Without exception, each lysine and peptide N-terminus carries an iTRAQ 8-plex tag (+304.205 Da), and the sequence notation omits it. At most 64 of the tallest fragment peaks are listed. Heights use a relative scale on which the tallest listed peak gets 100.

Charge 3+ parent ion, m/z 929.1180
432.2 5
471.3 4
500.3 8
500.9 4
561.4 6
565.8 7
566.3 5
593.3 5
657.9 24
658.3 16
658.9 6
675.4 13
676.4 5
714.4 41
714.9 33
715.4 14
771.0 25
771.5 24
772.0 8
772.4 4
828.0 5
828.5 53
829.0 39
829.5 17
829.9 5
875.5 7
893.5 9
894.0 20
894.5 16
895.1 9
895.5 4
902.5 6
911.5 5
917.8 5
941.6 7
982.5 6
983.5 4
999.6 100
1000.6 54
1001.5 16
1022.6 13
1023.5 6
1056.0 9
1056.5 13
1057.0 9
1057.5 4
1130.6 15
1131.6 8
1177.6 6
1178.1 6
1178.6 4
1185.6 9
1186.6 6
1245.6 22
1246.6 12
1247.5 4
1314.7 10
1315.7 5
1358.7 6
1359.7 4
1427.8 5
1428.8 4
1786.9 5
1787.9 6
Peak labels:
y8: 999.6
y8 13C: 1000.6
b11²⁺: 828.5
b9²⁺: 714.4
b10²⁺: 771.0
b8²⁺: 657.9
y10: 1245.6
b12²⁺: 894.0
y5-NH3: 658.3
y9: 1130.6
b6: 1022.6
y5: 675.4
y10 13C: 1246.6
b8: 1314.7
b15²⁺: 1056.0
b7: 1185.6
y9 13C: 1131.6
y8²⁺: 500.3
y9²⁺: 565.8
b5: 875.5
b7 13C: 1186.6
b6 13C: 1023.5
b17²⁺: 1177.6
b12 13C: 1787.9
y4: 561.4
y7: 902.5
y11: 1358.7
b8 13C: 1315.7
y3: 432.2
b12: 1786.9
y5 13C: 676.4
b9: 1427.8
b9 13C: 1428.8
y11 13C: 1359.7
Match: EQQNAFYEILN[Deamidated]MPNLNEEQR [0.90]; else EQQNAFYEILNMPN[Deamidated]LNEEQR [0.05]
The fragments leave the site open.
Matched intensity: 65%; Bonds covered: 12 of 19; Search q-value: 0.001; Protein: Immunoglobulin G-binding protein A (spa, P38507); Location: 161-180; Taxon: Staphylococcus aureus; Measured neutral mass: 2784.332 Da; Stretches of unproven order: E1-A5, N14-L15, E18-R20

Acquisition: Source species: Mus musculus. The sample: strain: Ht22; material: cells; extract: PI3K p85 immunoprecipitate; mixed channels: astrocyte conditioned media x3, cell-free media x3, blocking-peptide negative control. The protein sample was treated with trypsin for digestion. Setup: Orbitrap Fusion, CID. Fragment tolerance: 0.5 m/z.